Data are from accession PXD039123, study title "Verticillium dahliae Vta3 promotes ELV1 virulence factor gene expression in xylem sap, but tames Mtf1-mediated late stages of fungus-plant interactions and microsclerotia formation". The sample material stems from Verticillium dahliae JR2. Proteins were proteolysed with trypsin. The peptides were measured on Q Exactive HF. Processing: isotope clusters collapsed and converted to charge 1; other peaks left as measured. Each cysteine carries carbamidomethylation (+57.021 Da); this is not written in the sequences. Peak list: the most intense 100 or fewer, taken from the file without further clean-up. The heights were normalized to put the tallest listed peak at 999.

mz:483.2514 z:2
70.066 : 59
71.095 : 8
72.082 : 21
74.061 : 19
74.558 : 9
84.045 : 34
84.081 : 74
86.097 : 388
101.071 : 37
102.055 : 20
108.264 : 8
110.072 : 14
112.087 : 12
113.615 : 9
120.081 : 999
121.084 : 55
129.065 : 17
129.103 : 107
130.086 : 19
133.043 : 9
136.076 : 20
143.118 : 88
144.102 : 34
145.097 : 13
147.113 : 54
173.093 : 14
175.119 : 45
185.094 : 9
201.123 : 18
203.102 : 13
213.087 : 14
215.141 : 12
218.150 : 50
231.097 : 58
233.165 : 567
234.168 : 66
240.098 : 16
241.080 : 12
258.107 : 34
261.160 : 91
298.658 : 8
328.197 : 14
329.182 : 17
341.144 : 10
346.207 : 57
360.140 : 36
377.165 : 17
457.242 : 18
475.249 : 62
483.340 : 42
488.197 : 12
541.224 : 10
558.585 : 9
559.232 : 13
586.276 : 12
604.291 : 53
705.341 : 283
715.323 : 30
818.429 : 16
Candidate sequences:
* FLTEEQAK - 0.99
Formula: C43H68N10O15 | Monoisotopic mass: 964.4866 Da | Backbone bonds with an ion: 7 of 7 | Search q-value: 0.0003 | Protein match: Fructose-1,6-bisphosphatase (BJF96_g3034, A0A2J8F4M6) | Position in protein: 26-33 | Observed mass: 964.488 Da | Residues the ladder does not order: none
Fragment matches: 147.11 y1 | 218.15 y2 | 346.21 y3 | 475.25 y4 | 604.29 y5 | 705.34 y6 | 818.43 y7 | 261.16 b2 | 129.10 y1-H2O | 130.09 y1-NH3 | 201.12 y2-NH3 | 328.20 y3-H2O | 329.18 y3-NH3 | 457.24 y4-H2O | 586.28 y5-H2O | 233.17 a2 | 203.10 internal TE-CO | 213.09 internal TE-H2O | 215.14 internal LT | 231.10 internal TE | 240.10 internal EQ-H2O | 258.11 internal EQ | 360.14 internal TEE | 488.20 internal TEEQ | 74.06 imm T | 84.05 imm E-H2O | 84.08 imm K-NH3 | 86.10 imm L/I | 101.07 imm Q | 102.06 imm E | 120.08 imm F | 121.08 imm F+i | 234.17 a2+i